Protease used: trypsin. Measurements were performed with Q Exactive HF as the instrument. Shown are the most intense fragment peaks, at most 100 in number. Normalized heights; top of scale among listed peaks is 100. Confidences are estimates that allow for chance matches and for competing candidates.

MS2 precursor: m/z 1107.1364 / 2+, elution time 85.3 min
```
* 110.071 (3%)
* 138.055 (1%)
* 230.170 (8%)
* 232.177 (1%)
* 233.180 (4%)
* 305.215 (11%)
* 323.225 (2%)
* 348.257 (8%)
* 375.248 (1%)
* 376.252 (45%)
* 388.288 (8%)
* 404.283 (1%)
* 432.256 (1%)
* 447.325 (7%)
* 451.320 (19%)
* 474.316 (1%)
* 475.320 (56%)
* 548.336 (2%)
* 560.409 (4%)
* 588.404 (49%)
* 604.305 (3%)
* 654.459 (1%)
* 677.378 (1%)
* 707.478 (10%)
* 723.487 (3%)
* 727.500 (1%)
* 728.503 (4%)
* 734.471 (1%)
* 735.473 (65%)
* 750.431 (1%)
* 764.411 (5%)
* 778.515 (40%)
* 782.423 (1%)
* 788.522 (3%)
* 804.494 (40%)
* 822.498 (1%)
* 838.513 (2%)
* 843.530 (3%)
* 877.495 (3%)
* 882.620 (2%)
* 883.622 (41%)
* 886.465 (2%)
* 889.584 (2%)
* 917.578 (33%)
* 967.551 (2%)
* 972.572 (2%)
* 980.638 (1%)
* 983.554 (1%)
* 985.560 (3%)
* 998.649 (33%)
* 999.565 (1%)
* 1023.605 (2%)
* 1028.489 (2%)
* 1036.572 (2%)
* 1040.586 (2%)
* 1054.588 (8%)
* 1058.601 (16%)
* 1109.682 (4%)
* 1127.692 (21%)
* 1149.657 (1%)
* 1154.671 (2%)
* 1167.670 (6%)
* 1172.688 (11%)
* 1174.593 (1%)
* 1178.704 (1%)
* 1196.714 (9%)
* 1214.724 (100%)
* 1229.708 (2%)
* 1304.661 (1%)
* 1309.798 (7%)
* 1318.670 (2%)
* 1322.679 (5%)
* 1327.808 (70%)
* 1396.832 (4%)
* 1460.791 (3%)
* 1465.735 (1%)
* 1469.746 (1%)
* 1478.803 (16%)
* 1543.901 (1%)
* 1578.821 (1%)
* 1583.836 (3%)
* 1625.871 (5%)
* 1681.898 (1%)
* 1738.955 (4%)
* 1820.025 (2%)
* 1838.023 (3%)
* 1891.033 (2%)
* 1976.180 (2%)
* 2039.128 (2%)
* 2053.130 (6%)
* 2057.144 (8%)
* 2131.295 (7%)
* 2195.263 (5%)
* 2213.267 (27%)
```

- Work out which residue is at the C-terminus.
  Lysine (K).

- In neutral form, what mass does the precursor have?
  M = (m/z − 1.00728) × 2 = 2212.258 Da.

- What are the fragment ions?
  451.320 y1 +K(tmtpro)
883.622 y2 +K(tmtpro)
998.649 y3 +D
1127.692 y4 +E
1214.724 y5 +S
1327.808 y6 +L
1478.803 y7 +C(triox)
1625.871 y8 +F
1738.955 y9 +L
1838.023 y10 +V
376.252 b1 +(tmtpro)-A
475.320 b2 +V
588.404 b3 +L
735.473 b4 +F
886.465 b5 +C(triox)
980.638 y3-H2O
1109.682 y4-H2O
1196.714 y5-H2O
1309.798 y6-H2O
1460.791 y7-H2O
1820.025 y10-H2O
348.257 a1
447.325 a2
560.409 a3
707.478 a4
2213.267 p
548.336 internal DK(tmtpro)
677.378 internal EDK(tmtpro)
764.411 internal SEDK(tmtpro)
305.215 cleaved tag

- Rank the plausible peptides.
  (tmtpro)-AVLFC(triox)LSEDK(tmtpro)K(tmtpro), 0.90

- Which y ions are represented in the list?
  y1, y2, y3, y4, y5, y6, y7, y8, y9 and y10.

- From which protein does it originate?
  Cofilin-1 (Cfl1, P45592), residues 35 to 45 (not unique: other genes encoding it, 1).

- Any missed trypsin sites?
  The count is 1, after K10.